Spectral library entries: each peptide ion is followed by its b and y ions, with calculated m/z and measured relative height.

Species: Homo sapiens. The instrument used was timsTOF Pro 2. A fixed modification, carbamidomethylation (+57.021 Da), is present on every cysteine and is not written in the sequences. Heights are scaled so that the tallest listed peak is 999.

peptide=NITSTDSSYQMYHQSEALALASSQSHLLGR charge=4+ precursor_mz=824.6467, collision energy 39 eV
232.140 569 y_2
345.224 702 y_3
458.309 548 y_4
584.825 635 y_11++
595.367 784 y_5
682.399 400 y_6
712.404 492 y_14++
810.458 348 y_7
897.490 318 y_8
953.000 999 y_18++
984.522 692 y_9
1055.559 589 y_10
1168.643 466 y_11
1245.613 681 y_22++
1289.129 574 y_23++

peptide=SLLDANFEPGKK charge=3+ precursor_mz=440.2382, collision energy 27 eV
429.282 519 y_4
558.325 999 y_5
705.393 625 y_6
819.436 544 y_7
890.473 565 y_8
1005.500 162 y_9

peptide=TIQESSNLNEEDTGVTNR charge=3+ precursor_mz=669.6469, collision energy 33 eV
343.198 524 b_3
390.210 328 y_3
472.240 421 b_4
489.278 411 y_4
546.299 999 y_5
647.347 408 y_6
760.347 267 b_7
762.374 341 y_7
873.431 381 b_8
891.417 334 y_8
987.474 217 b_9

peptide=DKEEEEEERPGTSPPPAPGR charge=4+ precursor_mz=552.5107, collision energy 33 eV
297.672 396 y_6++
329.193 302 y_3
373.172 316 b_3
400.230 112 y_4
497.283 999 y_5
587.747 211 b_9++
594.336 607 y_6
595.325 316 y_12++
631.257 218 b_5
664.784 305 b_11++
691.389 152 y_7
724.368 230 y_14++
758.824 413 b_13++
760.300 124 b_6
778.421 225 y_8
788.889 220 y_15++
853.411 296 y_16++
889.342 228 b_7
1174.486 242 b_9

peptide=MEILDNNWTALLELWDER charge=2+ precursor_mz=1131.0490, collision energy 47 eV
261.090 475 b_2
304.162 689 y_2
374.174 731 b_3
419.188 541 y_3
487.258 409 b_4
602.285 524 b_5
605.268 999 y_4
716.328 297 b_6
718.352 301 y_5
830.371 450 b_7
847.394 343 y_6
960.479 644 y_7
1016.451 657 b_8
1073.563 516 y_8
1117.498 264 b_9
1144.600 128 y_9
1188.535 268 b_10
1245.647 227 y_10
1659.812 41 y_13

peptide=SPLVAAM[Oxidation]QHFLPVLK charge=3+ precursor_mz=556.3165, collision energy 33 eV
260.197 523 y_2
298.176 606 b_3
397.245 611 b_4
456.318 602 y_4
569.402 999 y_5
600.334 733 y_10++
606.316 707 b_11++
635.852 572 y_11++
685.387 428 y_12++
716.471 545 y_6
741.929 641 y_13++
790.455 554 y_14++
853.529 554 y_7
1199.661 249 y_10
1211.624 257 b_11

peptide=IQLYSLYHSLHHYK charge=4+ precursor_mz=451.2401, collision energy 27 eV
310.176 690 y_2
355.234 696 b_3
447.235 763 y_3
461.238 580 y_7++
542.770 194 y_8++
584.294 591 y_4
599.312 717 y_9++
642.828 837 y_10++
724.359 999 y_11++
784.410 586 y_6
921.469 439 y_7
1084.532 580 y_8
1284.648 340 y_10

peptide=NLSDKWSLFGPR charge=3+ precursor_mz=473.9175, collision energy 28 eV
329.193 784 y_3
476.262 599 y_4
546.280 470 b_9++
553.293 724 y_9++
558.288 634 b_5
589.346 999 y_5
596.809 789 y_10++
676.378 639 y_6
744.367 470 b_6
831.400 300 b_7
862.457 699 y_7
990.552 430 y_8

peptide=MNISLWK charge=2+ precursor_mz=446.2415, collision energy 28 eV
246.091 999 b_2
333.192 431 y_2
446.276 773 y_3
533.308 412 y_4
646.392 613 y_5
745.370 219 b_6
760.435 386 y_6

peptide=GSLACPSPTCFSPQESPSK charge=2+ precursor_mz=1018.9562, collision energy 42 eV
489.213 728 b_5
673.297 839 b_7
770.350 736 b_8
772.384 874 y_7
859.416 243 y_8
871.398 950 b_9
1364.615 548 y_12
1548.700 999 y_14